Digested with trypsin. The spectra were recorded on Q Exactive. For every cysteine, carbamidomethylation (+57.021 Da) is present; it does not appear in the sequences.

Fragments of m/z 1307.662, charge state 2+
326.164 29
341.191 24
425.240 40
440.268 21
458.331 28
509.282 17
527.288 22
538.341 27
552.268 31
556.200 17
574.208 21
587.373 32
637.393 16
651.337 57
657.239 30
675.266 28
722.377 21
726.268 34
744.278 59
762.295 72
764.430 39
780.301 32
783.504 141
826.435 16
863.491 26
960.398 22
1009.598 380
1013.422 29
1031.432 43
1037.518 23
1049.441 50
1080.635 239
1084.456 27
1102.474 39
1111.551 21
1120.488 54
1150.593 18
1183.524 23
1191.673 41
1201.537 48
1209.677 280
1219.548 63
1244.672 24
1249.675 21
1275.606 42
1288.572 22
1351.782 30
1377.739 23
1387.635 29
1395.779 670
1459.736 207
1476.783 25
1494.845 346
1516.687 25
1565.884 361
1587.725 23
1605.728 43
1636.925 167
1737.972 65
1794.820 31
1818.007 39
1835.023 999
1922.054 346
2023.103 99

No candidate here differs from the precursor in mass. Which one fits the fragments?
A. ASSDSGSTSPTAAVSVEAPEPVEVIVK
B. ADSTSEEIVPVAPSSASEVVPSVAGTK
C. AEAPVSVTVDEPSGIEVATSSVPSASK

A - ASSDSGSTSPTAAVSVEAPEPVEVIVK. Matched ions (b and y): 19 for A, 0 for B and 0 for C.

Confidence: 99%
Peaks accounted for: 425.24 PVEV internal; 458.33 y4; 527.29 PTAAVS internal; 552.27 PEPVE internal; 574.21 b7-H2O; 587.37 y5; 637.39 PVEVIV internal; 651.34 PEPVEV internal; 675.27 b8-H2O; 762.30 b9-H2O; 780.30 b9; 783.50 y7; 960.40 b11-H2O; 1009.60 y9; 1031.43 b12-H2O; 1049.44 b12; 1080.64 y10; 1102.47 b13-H2O; 1120.49 b13; 1191.67 y11-H2O; 1201.54 b14-H2O; 1209.68 y11; 1219.55 b14; 1288.57 b15-H2O; 1387.64 b16-H2O; 1395.78 y13; 1494.85 y14; 1516.69 b17-H2O; 1565.88 y15; 1587.73 b18-H2O; 1605.73 b18; 1636.93 y16; 1737.97 y17; 1818.01 y18-NH3; 1835.02 y18; 1922.05 y19; 2023.10 y20